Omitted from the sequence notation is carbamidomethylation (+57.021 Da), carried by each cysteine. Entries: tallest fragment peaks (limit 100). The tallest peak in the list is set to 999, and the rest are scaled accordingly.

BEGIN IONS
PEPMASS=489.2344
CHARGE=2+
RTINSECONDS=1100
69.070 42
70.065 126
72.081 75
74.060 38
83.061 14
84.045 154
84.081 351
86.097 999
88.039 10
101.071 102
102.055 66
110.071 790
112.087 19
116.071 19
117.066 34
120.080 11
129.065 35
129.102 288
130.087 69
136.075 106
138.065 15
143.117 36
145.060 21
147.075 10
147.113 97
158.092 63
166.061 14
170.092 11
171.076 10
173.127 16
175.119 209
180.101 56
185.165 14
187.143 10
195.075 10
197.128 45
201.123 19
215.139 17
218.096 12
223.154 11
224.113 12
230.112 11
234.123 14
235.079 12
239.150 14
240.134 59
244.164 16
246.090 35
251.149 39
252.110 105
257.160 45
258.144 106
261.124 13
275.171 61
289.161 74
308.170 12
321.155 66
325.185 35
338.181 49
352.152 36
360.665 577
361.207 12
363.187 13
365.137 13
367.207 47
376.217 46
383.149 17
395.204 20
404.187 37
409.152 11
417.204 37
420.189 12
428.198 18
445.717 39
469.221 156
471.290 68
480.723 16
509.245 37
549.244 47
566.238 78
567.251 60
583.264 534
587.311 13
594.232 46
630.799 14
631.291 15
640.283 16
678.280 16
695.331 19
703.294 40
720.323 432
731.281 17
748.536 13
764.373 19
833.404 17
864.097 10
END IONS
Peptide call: SGIHNMYR
Reliability: confident
Could also be: none close
Elemental formula: C41H64N14O12S; Monoisotopic mass: 976.4549 Da; Precursor error: -0.7 ppm; Backbone bonds with an ion: 7 of 7; Precursor neutral mass: 976.454 Da; Order taken from the database: none
Peak assignments: 86.10 Imm-L/I, 110.07 Imm-H, 112.09 Imm-R-NH3, 117.07 a2, 136.08 Imm-Y, 145.06 b2, 158.09 y1-NH3, 175.12 y1, 218.10 internal NM-CO, 223.15 internal IH-CO, 224.11 internal HN-CO, 240.13 b3-H2O, 246.09 internal NM, 251.15 internal IH, 252.11 internal HN, 258.14 b3, 308.17 internal GIH, 321.16 y2-NH3, 338.18 y2, 352.15 y5-NH3 2+, 360.67 y5 2+, 367.21 a4, 383.15 internal HNM, 395.20 b4, 409.15 internal NMY, 417.20 y6 2+, 445.72 y7 2+, 469.22 y3, 480.72 precursor-NH3 2+, 509.25 b5, 566.24 y4-NH3, 583.26 y4, 640.28 b6, 703.29 y5-NH3, 720.32 y5, 833.40 y6

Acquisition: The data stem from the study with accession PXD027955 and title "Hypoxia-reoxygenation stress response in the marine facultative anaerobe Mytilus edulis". The sample material stems from Mytilus edulis. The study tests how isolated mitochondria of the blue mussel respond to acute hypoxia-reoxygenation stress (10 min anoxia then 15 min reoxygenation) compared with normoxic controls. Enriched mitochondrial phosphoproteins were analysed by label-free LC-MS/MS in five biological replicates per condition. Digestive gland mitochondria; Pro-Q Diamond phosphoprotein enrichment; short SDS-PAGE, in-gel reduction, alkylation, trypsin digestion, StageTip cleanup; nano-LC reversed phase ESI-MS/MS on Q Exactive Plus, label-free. Recorded for this sample: material: digestive gland mitochondria; extract: phosphoprotein enrichment; treatment: hypoxia-reoxygenation (10 min anoxia, 15 min reoxygenation). Peptides were produced with trypsin as the protease.